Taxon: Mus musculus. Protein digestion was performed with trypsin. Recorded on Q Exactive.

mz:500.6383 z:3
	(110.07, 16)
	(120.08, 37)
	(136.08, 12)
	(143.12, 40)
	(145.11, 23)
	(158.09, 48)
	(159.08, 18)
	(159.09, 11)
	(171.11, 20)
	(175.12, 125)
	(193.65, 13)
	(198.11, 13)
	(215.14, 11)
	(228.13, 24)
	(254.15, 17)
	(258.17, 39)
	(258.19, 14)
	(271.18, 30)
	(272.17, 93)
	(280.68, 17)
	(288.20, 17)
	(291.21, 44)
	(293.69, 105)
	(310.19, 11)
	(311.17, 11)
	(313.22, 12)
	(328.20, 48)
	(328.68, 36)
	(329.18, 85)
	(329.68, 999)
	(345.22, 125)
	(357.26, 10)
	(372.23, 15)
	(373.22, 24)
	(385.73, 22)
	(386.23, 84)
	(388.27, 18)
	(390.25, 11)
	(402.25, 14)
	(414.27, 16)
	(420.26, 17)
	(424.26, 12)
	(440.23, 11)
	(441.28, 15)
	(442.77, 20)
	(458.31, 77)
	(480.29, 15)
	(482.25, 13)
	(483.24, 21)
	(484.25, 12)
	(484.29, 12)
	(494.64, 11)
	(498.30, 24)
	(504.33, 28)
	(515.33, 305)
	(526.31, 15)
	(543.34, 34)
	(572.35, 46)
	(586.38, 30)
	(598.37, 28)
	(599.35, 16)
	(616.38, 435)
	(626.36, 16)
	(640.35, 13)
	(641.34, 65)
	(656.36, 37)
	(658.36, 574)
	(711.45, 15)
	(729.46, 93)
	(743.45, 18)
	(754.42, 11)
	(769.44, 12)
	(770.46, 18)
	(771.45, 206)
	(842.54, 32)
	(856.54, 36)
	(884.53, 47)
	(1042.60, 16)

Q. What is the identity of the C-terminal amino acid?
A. Arginine, written R.

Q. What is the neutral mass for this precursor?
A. Computed: 1498.893 Da. Method: (m/z − 1.00728) × 3.

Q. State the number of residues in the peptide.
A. It has 12 residues.

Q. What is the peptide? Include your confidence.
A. [iTRAQ4plex]-RLEDILTGLGLR [high, 99%]

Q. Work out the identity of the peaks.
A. internal GL-CO = 143.12 | whole tag = 145.11 | y1-NH3 = 158.09 | internal TG = 159.08 | internal GL = 171.11 | y1 = 175.12 | internal LT = 215.14 | internal GLG = 228.13 | y2-NH3 = 271.18 | b3++ = 272.17 | y2 = 288.20 | y3-NH3 = 328.20 | internal TGLG = 329.18 | b4++ = 329.68 | y3 = 345.22 | b5++ = 386.23 | y4-NH3 = 441.28 | b6++ = 442.77 | y4 = 458.31 | b7-H2O++ = 484.29 | prec-H2O+++ = 494.64 | y5-NH3 = 498.30 | y5 = 515.33 | b3-NH3 = 526.31 | b3 = 543.34 | y6-H2O = 598.37 | y6-NH3 = 599.35 | y6 = 616.38 | b4-H2O = 640.35 | b4-NH3 = 641.34 | b4 = 658.36 | y7-H2O = 711.45 | y7 = 729.46 | a5 = 743.45 | b5-NH3 = 754.42 | b5 = 771.45 | y8 = 842.54 | a6 = 856.54 | b6 = 884.53 | b8 = 1042.60

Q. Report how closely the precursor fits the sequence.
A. That is an error of -1.5 ppm, since the calculated m/z is 500.6390.

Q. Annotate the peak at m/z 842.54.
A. For m/z 842.54, the assignment is y8: the last 8 residues (ILTGLGLR), charge 1+.

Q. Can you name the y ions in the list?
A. y1, y2, y3, y4, y5, y6, y7 and y8.